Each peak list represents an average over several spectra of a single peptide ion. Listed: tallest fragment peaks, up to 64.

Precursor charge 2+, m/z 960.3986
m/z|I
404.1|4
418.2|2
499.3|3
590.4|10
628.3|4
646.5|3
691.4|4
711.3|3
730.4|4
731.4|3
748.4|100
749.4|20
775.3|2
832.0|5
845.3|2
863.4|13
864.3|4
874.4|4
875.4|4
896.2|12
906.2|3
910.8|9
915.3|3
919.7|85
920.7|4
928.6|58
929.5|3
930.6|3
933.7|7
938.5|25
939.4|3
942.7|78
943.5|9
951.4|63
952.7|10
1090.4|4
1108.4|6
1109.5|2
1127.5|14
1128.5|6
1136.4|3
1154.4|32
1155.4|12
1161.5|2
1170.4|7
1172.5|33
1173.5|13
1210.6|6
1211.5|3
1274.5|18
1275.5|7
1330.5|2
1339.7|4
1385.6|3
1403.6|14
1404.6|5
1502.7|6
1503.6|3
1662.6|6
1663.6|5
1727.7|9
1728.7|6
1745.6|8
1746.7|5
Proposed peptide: EKC[Carbamidomethyl]VEM[Oxidation]YTDGTWNDR - confident
Modifications: carbamidomethylation on C3 and oxidation on M6
Chemical formula: C79H118N22O30S2
Calculated mass: 1918.7826 Da
Protein match: Pulmonary surfactant-associated protein A (Sftpa1, P08427)
Protein positions: 222-236
What each peak is:
- 404.1: y3
- 418.2: b3
- 499.3: b4-H2O
- 590.4: y4
- 628.3: b5-H2O
- 691.4: y5
- 730.4: y6-H2O
- 748.4: y6
- 749.4: y6 isotope
- 775.3: b6-H2O
- 832.0: y13++
- 845.3: y7-H2O
- 863.4: y7
- 864.3: y7 isotope
- 896.2: y14++
- 938.5: b7-H2O
- 951.4: prec-H2O++
- 1127.5: y9
- 1128.5: y9 isotope
- 1154.4: b9-H2O
- 1155.4: b9-H2O isotope
- 1172.5: b9
- 1173.5: b9 isotope
- 1274.5: y10
- 1275.5: y10 isotope
- 1330.5: b11
- 1385.6: y11-H2O
- 1403.6: y11
- 1404.6: y11 isotope
- 1502.7: y12
- 1503.6: y12 isotope
- 1662.6: y13
- 1663.6: y13 isotope
- 1727.7: b14-H2O
- 1745.6: b14
- 1746.7: b14 isotope

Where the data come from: The biological source of the sample is Rattus norvegicus. Ion dissociation was performed by CID. Fragment m/z values are accurate only to about 0.5.